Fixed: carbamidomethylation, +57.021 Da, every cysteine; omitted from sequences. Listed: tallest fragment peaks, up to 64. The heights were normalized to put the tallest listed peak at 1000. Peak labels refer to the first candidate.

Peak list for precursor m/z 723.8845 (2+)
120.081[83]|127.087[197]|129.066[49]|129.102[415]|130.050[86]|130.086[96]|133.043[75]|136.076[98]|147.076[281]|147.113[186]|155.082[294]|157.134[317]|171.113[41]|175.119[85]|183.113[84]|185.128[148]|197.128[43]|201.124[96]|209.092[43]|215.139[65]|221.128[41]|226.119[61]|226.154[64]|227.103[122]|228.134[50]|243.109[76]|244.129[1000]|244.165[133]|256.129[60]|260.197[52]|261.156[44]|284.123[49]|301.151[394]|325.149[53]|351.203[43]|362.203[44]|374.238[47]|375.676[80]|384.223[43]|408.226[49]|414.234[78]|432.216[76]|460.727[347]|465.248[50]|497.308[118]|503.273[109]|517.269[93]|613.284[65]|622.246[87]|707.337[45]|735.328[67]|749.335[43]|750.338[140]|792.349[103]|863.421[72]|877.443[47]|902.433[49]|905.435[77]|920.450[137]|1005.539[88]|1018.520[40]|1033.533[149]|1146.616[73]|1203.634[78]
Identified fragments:
y1: 147.076
y2: 244.129
y3: 301.151
y4: 414.234
b2: 226.154
b5: 613.284
b6: 750.338
b6(2+): 375.676
b7: 863.421
b7(2+): 432.216
b8: 920.450
b8(2+): 460.727
b9: 1033.533
b9(2+): 517.269
b10: 1146.616
b11: 1203.634
y1-H2O: 129.066
y1-NH3: 130.050
y2-H2O: 226.119
y2-NH3: 227.103
y3-NH3: 284.123
b8-H2O: 902.433
a9: 1005.539
internal GP-CO: 127.087
internal GP: 155.082
internal LG: 171.113
internal PEEEH: 622.246
internal PEEEHL: 735.328
Possible identities:
#1 KPEEEHLGILGPQ [99%]
Modifications: none
Precursor mass error: +2.1 ppm
Explained intensity: 57%
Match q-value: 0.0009
Measured neutral mass: 1445.754 Da
Peptide ends: one end was not made by the enzyme
Order not fixed by the main ion series: K1-P2

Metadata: The digesting enzyme was trypsin. Recorded on Q Exactive.